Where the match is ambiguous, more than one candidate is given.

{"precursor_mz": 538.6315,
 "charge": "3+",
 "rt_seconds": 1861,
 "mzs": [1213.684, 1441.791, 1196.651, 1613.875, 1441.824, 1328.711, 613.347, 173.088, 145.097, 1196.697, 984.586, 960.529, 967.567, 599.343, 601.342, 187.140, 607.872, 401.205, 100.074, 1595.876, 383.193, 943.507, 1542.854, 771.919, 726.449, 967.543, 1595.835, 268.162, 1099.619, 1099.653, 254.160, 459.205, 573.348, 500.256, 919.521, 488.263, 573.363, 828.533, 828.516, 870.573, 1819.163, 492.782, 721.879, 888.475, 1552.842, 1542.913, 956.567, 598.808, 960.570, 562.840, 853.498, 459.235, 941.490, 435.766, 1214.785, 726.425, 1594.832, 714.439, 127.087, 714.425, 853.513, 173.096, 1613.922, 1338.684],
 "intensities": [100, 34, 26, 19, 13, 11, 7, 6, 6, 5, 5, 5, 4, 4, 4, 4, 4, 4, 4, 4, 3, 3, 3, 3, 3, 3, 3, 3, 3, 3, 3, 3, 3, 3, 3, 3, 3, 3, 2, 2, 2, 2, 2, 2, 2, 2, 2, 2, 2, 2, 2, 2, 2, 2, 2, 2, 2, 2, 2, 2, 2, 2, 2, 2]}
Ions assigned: 500.256 = y4, 613.347 = y5 +L, 726.425 = y6 +L, 960.529 = y8 +SF, 1213.684 = y10 +PR, 1328.711 = y11 +D, 1441.791 = y12 +L, 1542.854 = y13 +T, 771.919 = y13++, 173.096 = b2 +AT, 401.205 = b4 +LD, 888.475 = b8, 943.507 = y8-NH3, 1099.619 = y9-NH3, 1196.651 = y10-NH3, 268.162 = b3-H2O, 383.193 = b4-H2O, 145.097 = a2, 1613.875 = p, 254.160 = internal PR, 488.263 = internal PRSF, 601.342 = internal PRSFL, 714.425 = internal PRSFLL
Candidate: ATLDPRSFLLRNPN
Estimated probability: 99%
Calculated mass: 1612.8685 Da
Precursor error: +2.6 ppm
Bond coverage: 8 of 13
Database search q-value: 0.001
Order not shown by the fragments: P5-R6, S7-F8, R11-N14

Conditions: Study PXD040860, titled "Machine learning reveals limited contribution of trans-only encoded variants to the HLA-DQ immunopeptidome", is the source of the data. The sample was obtained from Homo sapiens. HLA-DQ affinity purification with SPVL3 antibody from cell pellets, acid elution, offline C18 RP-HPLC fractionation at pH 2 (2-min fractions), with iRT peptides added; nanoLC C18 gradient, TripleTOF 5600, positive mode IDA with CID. Sample details: run type: fraction series; strain: IHW09100; material: HLA-homozygous B lymphoblastoid cells; medium: RPMI with 15% fetal bovine serum and sodium pyruvate; extract: HLA-DQ-bound peptides (SPVL3 antibody affinity eluate); fraction: RP-HPLC fraction 22. Enzyme: none (no digestion step). Mass spectrometer used: TripleTOF 5600.